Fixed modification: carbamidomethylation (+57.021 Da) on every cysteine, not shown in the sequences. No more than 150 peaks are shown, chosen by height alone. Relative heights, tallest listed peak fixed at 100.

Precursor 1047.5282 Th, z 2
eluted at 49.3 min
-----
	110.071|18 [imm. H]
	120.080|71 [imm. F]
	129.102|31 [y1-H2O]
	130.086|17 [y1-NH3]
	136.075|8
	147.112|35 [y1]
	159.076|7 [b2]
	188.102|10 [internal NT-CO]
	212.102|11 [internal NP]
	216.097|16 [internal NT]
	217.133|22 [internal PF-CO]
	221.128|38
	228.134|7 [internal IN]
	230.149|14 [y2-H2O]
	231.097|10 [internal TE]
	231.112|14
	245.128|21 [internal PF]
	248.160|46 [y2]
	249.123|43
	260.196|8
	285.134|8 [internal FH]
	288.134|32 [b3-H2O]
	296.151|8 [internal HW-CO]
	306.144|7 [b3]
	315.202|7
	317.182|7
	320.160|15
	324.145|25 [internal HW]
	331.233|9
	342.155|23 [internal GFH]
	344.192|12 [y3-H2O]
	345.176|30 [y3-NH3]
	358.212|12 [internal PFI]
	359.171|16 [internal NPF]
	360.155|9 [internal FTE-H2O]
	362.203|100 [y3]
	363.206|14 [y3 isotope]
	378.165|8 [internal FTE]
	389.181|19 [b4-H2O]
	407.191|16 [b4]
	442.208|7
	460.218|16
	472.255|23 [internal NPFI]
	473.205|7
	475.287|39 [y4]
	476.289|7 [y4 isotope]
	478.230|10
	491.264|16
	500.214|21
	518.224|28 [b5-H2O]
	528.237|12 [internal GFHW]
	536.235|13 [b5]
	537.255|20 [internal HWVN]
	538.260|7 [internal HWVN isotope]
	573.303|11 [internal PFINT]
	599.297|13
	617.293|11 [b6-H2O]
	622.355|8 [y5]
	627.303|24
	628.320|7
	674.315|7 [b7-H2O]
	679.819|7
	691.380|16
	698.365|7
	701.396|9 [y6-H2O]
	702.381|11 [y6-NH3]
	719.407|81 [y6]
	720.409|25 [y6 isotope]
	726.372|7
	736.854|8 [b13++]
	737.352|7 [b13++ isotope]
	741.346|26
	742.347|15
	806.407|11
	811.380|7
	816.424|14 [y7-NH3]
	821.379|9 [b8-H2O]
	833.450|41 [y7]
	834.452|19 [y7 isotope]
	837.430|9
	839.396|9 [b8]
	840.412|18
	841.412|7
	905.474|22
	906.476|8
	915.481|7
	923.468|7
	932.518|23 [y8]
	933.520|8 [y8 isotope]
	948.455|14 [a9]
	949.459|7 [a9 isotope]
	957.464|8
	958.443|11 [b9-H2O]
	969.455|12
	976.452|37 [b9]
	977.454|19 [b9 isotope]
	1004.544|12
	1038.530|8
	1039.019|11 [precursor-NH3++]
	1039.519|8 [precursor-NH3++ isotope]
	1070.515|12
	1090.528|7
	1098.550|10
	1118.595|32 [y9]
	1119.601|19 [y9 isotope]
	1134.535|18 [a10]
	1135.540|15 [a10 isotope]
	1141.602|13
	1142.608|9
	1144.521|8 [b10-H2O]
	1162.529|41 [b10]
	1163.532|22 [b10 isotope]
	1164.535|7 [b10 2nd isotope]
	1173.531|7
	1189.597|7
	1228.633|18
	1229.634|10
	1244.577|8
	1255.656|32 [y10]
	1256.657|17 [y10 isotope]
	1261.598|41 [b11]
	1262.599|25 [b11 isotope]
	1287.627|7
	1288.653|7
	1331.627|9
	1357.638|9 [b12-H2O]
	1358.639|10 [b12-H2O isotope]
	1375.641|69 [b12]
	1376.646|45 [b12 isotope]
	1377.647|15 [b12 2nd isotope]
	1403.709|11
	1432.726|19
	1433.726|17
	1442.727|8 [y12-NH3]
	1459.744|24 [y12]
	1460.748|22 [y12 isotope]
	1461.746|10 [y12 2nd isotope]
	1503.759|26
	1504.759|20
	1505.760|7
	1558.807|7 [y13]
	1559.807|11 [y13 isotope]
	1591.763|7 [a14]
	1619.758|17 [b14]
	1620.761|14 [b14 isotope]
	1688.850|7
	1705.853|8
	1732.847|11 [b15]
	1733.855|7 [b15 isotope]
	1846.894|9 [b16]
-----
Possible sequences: {"GTFTEVGFHWVNPFINTK": "99%"}
Precursor mass error: +2.3 ppm; Matched intensity: 71%; Bonds covered: 15 of 17; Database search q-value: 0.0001; Observed mass: 2093.042 Da
Another precursor seems to contribute: TFATGIAGFSHVVDSICAIK, 2+, precursor 1047.54. Ions: b2 249.123, y2 260.196, b3 320.160, y3 331.233, b5 478.230, y4 491.264, y6 691.380, y7 806.407, y8 905.474, y9 1004.544, b11 1090.528, y10 1141.602, b12 1189.597, y11 1228.633, y13 1432.726, y14 1503.759

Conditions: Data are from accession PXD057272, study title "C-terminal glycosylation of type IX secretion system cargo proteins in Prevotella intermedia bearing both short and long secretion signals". Sample: Prevotella intermedia ATCC 25611 = DSM 20706. Experimental condition: strain: ATCC 25611; medium: brain-heart infusion and tryptic soy broth with hemin, vitamin K and cysteine; time: 24 h growth. The proteins had been digested by trypsin. What were the spectra measured on? Orbitrap Fusion Lumos.